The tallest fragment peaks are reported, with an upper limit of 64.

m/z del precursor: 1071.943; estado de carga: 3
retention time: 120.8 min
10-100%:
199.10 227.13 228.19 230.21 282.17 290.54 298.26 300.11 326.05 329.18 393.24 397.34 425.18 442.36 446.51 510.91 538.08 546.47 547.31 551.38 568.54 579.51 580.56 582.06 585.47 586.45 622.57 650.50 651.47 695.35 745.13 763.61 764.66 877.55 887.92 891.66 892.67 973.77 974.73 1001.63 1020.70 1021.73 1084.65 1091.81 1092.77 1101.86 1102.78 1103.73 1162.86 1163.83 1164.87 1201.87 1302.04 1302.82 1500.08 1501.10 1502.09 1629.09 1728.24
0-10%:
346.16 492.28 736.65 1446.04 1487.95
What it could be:
- (+229.16)-VLHALQEAAPEVVQPTTVQSSTIPSLLR (prob. 99%)
Modified residues: a TMT 6/10/11-plex tag on the N-terminus | Explained intensity: 53% | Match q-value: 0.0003 | Organism: Homo sapiens | Precursor neutral mass: 3212.807 Da
Fragment annotation:
b(9)++	582.06
y(14)+	1500.08
b(4)++	326.05
y(5)+	585.47
b(8)++	546.47
b(5)+	763.61
b(7)++	510.91
b(8)+	1091.81
b(8)+ M+1	1092.77
b(7)+	1020.70
y(10)+	1101.86
b(2)+	442.36
b(4)+	650.50
y(9)+	973.77
b(3)+	579.51
y(10)+ M+1	1102.78
b(6)++	446.51
b(5)+ M+1	764.66
y(9)+ M+1	974.73
b(6)+	891.66
y(10)-NH3+	1084.65
b(11)++	695.35
b(4)+ M+1	651.47
y(5)-NH3+	568.54
y(5)+ M+1	586.45
b(3)++	290.54
y(10)++ or a(3)+	551.38
a(4)+	622.57
b(12)+	1487.95

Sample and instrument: Species sampled: Homo sapiens. Proteolysis was carried out with trypsin. Instrument: Orbitrap Fusion (fragmentation by HCD). The fragment scans are low resolution (about ±0.5 m/z).